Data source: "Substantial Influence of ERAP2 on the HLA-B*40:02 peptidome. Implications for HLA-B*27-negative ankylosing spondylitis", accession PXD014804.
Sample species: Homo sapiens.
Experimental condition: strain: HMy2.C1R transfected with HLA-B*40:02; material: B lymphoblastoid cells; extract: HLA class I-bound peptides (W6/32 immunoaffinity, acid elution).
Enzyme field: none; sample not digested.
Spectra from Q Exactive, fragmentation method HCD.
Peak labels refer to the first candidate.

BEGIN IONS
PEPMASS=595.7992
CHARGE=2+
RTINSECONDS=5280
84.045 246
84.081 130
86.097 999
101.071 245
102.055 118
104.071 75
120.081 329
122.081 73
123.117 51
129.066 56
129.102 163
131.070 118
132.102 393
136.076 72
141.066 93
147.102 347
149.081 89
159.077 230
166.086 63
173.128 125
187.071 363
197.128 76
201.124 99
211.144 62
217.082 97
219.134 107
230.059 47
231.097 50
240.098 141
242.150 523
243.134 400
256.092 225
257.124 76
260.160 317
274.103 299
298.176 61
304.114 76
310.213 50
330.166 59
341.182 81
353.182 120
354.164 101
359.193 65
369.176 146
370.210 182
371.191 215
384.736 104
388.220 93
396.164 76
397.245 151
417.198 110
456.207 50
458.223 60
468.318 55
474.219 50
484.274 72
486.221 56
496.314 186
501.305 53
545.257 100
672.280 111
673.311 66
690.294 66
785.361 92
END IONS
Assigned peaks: 132.10 y1+ +L; 260.16 y2+ +Q; 388.22 y3+ +Q; 501.31 y4+ +L; 187.07 b2+ +GE; 274.10 b3+ +S; 474.22 b5+ +LS; 690.29 b7+ +SE; 242.15 y2-H2O+; 243.13 y2-NH3+; 370.21 y3-H2O+; 371.19 y3-NH3+; 484.27 y4-NH3+; 256.09 b3-H2O+; 369.18 b4-H2O+; 456.21 b5-H2O+; 672.28 b7-H2O+; 785.36 b8-H2O+; 159.08 a2+; 173.13 SL-CO internal; 201.12 SL internal; 217.08 ES internal; 257.12 QQ internal; 304.11 SSE internal; 330.17 ESL internal; 417.20 ESLS internal; 458.22 SELQ internal; 84.05 imm. E-H2O; 86.10 imm. L/I; 101.07 imm. Q; 102.06 imm. E
Candidates, best first: {"GESLSSELQQL": "very strong"}
Modifications: none
Theoretical neutral mass: 1189.5826 Da
Backbone bonds with an ion: 7 of 10
From protein: COMM domain-containing protein 4 (COMMD4, Q9H0A8)
Protein's organism: Homo sapiens